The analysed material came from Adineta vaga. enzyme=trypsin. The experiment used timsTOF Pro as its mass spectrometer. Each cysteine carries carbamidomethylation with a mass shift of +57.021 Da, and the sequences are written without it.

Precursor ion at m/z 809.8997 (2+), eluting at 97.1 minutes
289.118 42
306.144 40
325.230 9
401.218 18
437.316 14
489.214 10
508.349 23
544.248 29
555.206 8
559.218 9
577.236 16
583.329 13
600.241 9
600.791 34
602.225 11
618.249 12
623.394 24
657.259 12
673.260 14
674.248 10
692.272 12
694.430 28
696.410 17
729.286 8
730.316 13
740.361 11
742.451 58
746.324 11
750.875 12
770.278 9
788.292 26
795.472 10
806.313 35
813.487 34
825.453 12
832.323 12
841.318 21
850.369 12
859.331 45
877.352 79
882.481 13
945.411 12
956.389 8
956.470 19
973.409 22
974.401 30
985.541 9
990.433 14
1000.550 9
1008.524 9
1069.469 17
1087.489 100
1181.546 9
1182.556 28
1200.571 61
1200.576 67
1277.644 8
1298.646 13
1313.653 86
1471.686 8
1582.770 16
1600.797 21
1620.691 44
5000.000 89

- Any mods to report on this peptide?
  No, none to report.

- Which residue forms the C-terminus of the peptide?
  T, that is, threonine.

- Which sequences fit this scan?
  WNTSEGMAPILLWT (very high, 99%)

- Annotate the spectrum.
  * 306.144 = y2
* 742.451 = y6
* 813.487 = y7
* 489.214 = b4
* 618.249 = b5
* 806.313 = b7
* 877.352 = b8
* 974.401 = b9
* 1087.489 = b10
* 1200.571 = b11
* 1313.653 = b12
* 401.218 = y3-H2O
* 795.472 = y7-H2O
* 600.241 = b5-H2O
* 657.259 = b6-H2O
* 859.331 = b8-H2O
* 956.389 = b9-H2O
* 1069.469 = b10-H2O
* 1182.556 = b11-H2O
* 623.394 = internal-PILLW

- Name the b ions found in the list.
  b4, b5, b7, b8, b9, b10, b11 and b12.

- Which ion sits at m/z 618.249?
  The identity of the m/z 618.249 peak is b5: the first 5 residues (WNTSE), charge 1+.

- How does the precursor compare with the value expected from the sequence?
  Theory gives m/z 809.9003; the error is then -0.8 ppm.